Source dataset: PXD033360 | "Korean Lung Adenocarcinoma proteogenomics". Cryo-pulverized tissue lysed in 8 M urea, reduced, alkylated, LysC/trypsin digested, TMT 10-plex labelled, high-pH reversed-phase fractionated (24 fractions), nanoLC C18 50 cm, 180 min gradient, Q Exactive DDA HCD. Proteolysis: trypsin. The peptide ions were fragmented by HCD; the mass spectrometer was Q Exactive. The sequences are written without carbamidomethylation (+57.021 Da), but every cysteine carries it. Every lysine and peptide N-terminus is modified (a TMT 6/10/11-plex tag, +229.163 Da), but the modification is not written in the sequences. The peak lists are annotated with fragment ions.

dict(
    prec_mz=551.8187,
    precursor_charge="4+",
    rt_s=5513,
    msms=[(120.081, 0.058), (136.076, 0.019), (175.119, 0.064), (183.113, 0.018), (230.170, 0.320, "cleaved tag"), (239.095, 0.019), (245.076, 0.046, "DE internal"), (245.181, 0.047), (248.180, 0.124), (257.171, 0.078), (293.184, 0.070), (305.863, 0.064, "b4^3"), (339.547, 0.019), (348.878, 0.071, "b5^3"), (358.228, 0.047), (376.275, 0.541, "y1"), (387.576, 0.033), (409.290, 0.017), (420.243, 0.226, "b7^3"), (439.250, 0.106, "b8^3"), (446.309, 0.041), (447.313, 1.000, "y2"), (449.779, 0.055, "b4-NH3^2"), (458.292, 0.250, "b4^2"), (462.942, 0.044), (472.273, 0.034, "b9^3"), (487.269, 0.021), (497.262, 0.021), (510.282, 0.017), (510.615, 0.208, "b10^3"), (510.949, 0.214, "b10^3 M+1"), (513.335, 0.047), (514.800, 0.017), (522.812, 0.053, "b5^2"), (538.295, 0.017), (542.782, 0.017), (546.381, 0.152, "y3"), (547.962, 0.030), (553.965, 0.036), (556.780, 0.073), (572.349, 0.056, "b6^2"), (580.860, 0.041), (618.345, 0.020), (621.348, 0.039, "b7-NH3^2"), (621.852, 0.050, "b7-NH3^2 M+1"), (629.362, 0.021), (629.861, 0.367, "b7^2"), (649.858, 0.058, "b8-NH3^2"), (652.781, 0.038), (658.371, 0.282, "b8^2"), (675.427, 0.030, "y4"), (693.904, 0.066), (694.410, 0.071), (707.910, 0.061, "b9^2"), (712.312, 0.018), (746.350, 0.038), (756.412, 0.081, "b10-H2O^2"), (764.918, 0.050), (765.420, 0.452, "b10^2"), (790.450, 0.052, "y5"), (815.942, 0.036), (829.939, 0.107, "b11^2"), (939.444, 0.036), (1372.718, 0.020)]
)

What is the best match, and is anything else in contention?
RKGDEVDGVDEVAK
Estimated confidence: confident